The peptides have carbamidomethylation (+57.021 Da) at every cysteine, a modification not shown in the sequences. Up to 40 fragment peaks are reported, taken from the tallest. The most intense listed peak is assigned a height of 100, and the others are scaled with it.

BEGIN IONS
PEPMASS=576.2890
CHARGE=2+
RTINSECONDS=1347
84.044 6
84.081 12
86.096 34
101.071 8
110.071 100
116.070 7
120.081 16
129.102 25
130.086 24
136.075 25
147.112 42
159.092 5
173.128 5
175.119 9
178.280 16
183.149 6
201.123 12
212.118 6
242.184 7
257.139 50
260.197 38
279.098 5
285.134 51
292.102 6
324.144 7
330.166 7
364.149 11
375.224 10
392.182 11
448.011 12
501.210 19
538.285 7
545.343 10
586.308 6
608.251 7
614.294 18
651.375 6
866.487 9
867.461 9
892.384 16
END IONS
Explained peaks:
| m/z | ion |
|---|---|
| 84.081 | K-NH3 immonium |
| 86.096 | L/I immonium |
| 110.071 | H immonium |
| 120.081 | F immonium |
| 129.102 | y1-H2O |
| 130.086 | y1-NH3 |
| 136.075 | Y immonium |
| 147.112 | y1 |
| 242.184 | y2-H2O |
| 257.139 | a2 |
| 260.197 | y2 |
| 279.098 | internal YD |
| 285.134 | b2 |
| 330.166 | internal TDL |
| 364.149 | internal FTD |
| 375.224 | y3 |
| 392.182 | internal DLY |
| 501.210 | b4 |
| 538.285 | y4 |
| 614.294 | b5 |
| 651.375 | y5 |
| 892.384 | b7 |
Candidate: HFTDLYDIK (confident)
Calculated mass: 1150.5659 Da
Matched intensity: 78%
Backbone bonds with an ion: 6 of 8
Termini: one end was not made by the enzyme

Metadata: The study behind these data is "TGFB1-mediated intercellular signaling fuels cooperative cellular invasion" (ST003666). The sample analysed here came from Homo sapiens. Experimental condition: material: conditioned medium; strain: leader subpopulation. Proteolytic enzyme: trypsin. Instrument used: Thermo Orbitrap Fusion Lumos Tribrid. Fragmentation used: HCD.